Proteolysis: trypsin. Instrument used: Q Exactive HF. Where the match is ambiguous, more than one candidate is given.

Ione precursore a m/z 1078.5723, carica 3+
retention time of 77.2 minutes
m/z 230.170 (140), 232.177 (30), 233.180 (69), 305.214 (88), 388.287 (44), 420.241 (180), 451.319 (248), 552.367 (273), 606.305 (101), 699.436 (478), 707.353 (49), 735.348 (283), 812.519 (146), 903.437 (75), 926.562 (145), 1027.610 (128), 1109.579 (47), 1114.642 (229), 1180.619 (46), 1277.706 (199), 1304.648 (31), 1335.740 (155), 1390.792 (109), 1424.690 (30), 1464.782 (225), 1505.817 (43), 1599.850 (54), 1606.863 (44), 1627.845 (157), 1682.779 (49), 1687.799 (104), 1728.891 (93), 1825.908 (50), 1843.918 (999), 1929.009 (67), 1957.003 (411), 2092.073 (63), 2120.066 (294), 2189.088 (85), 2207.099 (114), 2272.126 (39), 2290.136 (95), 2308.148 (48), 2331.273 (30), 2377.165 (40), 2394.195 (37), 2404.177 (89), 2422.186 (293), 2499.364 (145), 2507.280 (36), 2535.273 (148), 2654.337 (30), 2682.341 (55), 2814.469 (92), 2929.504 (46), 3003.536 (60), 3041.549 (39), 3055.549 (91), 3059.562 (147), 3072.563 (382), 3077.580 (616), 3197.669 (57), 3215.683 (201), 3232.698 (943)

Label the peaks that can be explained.
| m/z | ion |
|---|---|
| 1843.92 | b11 |
| 699.44 | y3 |
| 1957.00 | b12 |
| 2120.07 | b13 |
| 2422.19 | b16 |
| 735.35 | b4 |
| 552.37 | y2 |
| 451.32 | y1 |
| 1114.64 | y7 |
| 1464.78 | b8 |
| 1277.71 | y8 |
| 420.24 | b1 |
| 1627.85 | b9 |
| 1335.74 | b7 |
| 2535.27 | b17 |
| 812.52 | y4 |
| 2499.36 | y16 |
| 926.56 | y5 |
| 1027.61 | y6 |
| 2207.10 | b14 |
| 1390.79 | y9 |
| 606.31 | b3 |
| 2290.14 | b15-18 |
| 1728.89 | b10 |
| 2814.47 | y19 |
| 2404.18 | b16-18 |
| 305.21 | cleaved tag |
| 2189.09 | b14-18 |
| 903.44 | b6 |
| 1929.01 | a12 |
| 2092.07 | a13 |
| 2682.34 | b18 |
| 1599.85 | a9 |
| 1825.91 | b11-18 |
| 707.35 | a4 |
| 2308.15 | b15 |
| 1606.86 | y11 |
| 1505.82 | y10 |
| 2394.20 | a16 |
| 2507.28 | a17 |
| 2331.27 | y14 |
| 2654.34 | a18 |

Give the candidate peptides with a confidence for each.
#1 [+304.2071]-DGEEPAK[+304.2071]EYTDIYSTNIFTK[+304.2071], probability 0.99

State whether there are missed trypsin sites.
1 missed, following K7.

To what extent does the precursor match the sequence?
Error -0.3 ppm vs. calculated m/z 1078.5727.